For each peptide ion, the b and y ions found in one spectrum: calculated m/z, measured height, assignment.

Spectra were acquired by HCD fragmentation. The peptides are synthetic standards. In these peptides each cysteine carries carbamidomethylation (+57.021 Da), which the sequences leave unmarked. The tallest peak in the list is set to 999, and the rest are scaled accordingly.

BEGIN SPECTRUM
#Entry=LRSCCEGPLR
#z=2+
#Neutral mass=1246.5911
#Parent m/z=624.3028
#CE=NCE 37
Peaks
(175.119; 999) <y1>
(270.192; 128) <b2>
(442.277; 538) <y4>
(517.255; 142) <b4>
(731.350; 136) <y6>
(806.328; 299) <b6>
(863.350; 470) <b7>
(891.381; 160) <y7>
(978.413; 623) <y8>
END SPECTRUM

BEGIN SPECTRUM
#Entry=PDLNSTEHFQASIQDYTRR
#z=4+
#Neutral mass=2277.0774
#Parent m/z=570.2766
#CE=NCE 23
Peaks
(175.119; 35) <y1>
(213.087; 411) <b2>
(298.169; 218) <y4++>
(326.171; 118) <b3>
(440.214; 52) <b4>
(447.701; 170) <b8++>
(462.237; 35) <y11+++>
(507.923; 161) <y12+++>
(519.770; 37) <y8++>
(521.235; 95) <b9++>
(550.938; 23) <y13+++>
(555.289; 173) <y9++>
(584.620; 80) <y14+++>
(585.265; 79) <b10++>
(613.631; 230) <y15+++>
(619.318; 225) <y10++>
(620.783; 33) <b11++>
(651.645; 541) <y16+++>
(689.340; 999) <y17+++>
(692.852; 260) <y11++>
(701.996; 27) <b18+++>
(710.358; 22) <y5>
(727.682; 851) <y18+++>
(761.381; 89) <y12++>
(825.903; 23) <y13++>
(842.384; 69) <b15++>
(876.427; 31) <y14++>
(894.395; 25) <b8>
(919.943; 45) <y15++>
(1240.559; 17) <b11>
END SPECTRUM

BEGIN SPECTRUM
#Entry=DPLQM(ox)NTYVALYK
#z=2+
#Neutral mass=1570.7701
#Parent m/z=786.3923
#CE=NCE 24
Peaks
(147.113; 218) <y1>
(213.087; 365) <b2>
(310.176; 740) <y2>
(326.171; 526) <b3>
(423.260; 328) <y3>
(454.230; 623) <b4>
(494.297; 580) <y4>
(559.781; 31) <y9++>
(593.366; 195) <y5>
(601.265; 247) <b5>
(623.810; 617) <y10++>
(680.352; 540) <y11++>
(715.308; 75) <b6>
(728.879; 845) <y12++>
(756.429; 206) <y6>
(816.356; 96) <b7>
(857.477; 167) <y7>
(971.520; 467) <y8>
(979.419; 108) <b8>
(1078.487; 200) <b9>
(1118.555; 999) <y9>
(1149.525; 202) <b10>
(1246.614; 666) <y10>
(1262.609; 211) <b11>
(1359.698; 167) <y11>
(1425.672; 56) <b12>
END SPECTRUM

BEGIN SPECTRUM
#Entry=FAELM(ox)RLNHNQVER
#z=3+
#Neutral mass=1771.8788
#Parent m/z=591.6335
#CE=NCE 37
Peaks
(175.119; 879) <y1>
(219.113; 999) <b2>
(304.162; 146) <y2>
(348.155; 190) <b3>
(391.699; 182) <y6++>
(403.230; 248) <y3>
(448.720; 50) <y7++>
(461.239; 32) <b4>
(496.255; 49) <b8++>
(505.262; 53) <y8++>
(531.289; 445) <y4>
(564.785; 25) <b9++>
(583.313; 284) <y9++>
(621.806; 47) <b10++>
(645.331; 779) <y5>
(656.831; 125) <y10++>
(685.835; 39) <b11++>
(713.373; 248) <y11++>
(764.376; 175) <b6>
(777.894; 460) <y12++>
(782.390; 535) <y6>
(813.412; 379) <y13++>
(896.433; 243) <y7>
(991.503; 124) <b8>
(1009.517; 212) <y8>
END SPECTRUM

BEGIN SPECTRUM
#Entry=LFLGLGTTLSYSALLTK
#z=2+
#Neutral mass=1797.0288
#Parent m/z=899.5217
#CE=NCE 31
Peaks
(147.113; 143) <y1>
(248.160; 208) <y2>
(261.160; 999) <b2>
(361.245; 192) <y3>
(374.244; 137) <b3>
(431.265; 360) <b4>
(474.329; 255) <y4>
(545.366; 152) <y5>
(632.398; 179) <y6>
(795.461; 402) <y7>
(882.493; 626) <y8>
(995.577; 312) <y9>
(1096.625; 382) <y10>
(1197.672; 206) <y11>
(1254.694; 738) <y12>
(1367.778; 203) <y13>
(1424.800; 456) <y14>
END SPECTRUM

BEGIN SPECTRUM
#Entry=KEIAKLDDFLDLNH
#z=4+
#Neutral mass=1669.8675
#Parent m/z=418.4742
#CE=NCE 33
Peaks
(156.077; 999) <y1>
(192.106; 20) <y3++>
(249.619; 21) <y4++>
(258.145; 57) <b2>
(270.120; 313) <y2>
(306.161; 17) <y5++>
(342.226; 11) <b6++>
(371.229; 109) <b3>
(383.204; 163) <y3>
(399.740; 165) <b7++>
(442.266; 115) <b4>
(457.253; 252) <b8++>
(498.231; 538) <y4>
(530.787; 77) <b9++>
(570.361; 36) <b5>
(611.315; 44) <y5>
(683.445; 19) <b6>
(758.406; 8) <b13++>
(798.472; 80) <b7>
(913.499; 18) <b8>
(1060.567; 7) <b9>
END SPECTRUM